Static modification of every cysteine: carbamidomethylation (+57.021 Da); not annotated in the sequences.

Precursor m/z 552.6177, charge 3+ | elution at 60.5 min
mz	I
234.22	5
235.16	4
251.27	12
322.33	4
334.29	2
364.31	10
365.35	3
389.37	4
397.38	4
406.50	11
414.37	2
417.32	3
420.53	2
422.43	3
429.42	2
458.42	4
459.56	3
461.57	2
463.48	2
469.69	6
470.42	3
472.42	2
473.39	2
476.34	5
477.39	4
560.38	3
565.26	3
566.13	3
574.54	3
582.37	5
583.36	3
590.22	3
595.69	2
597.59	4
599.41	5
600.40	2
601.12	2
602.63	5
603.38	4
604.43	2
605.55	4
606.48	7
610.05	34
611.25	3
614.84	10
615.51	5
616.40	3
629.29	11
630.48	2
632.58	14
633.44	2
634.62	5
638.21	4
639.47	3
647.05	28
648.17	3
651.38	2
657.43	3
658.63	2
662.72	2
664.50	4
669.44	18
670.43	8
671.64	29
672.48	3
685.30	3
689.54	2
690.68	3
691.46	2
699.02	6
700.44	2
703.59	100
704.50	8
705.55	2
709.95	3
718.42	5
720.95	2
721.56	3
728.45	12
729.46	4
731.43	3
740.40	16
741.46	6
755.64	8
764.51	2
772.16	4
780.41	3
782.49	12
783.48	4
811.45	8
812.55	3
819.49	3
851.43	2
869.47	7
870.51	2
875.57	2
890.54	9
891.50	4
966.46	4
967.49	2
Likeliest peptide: IHLVM[+15.9949]GDAREELEK
Estimated probability: 98%
Modified residues: oxidation on M5; Theoretical neutral mass: 1654.8349 Da; Precursor error: -2.2 ppm; Matched intensity: 30%; Protein: Methyltransferase (B9G79_16465, A0A1Z3NC64); Taxon: Bdellovibrio bacteriovorus; Observed mass: 1654.831 Da; Residues the ladder does not order: I1-H2, V4-D7, A8-E11, L12-K14
Assignments: 251.27 (b2), 364.31 (b3), 365.35 (b3 M+1), 389.37 (y3), 629.29 (y5-H2O), 630.48 (y5-H2O M+1), 647.05 (y11²⁺), 703.59 (y12²⁺), 782.49 (b7), 783.48 (b7 M+1)

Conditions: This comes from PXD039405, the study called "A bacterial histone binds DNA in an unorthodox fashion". The protein sample was treated with trypsin for digestion. The peptide ions were fragmented by CID. Expect fragment mass errors of up to 0.5 m/z.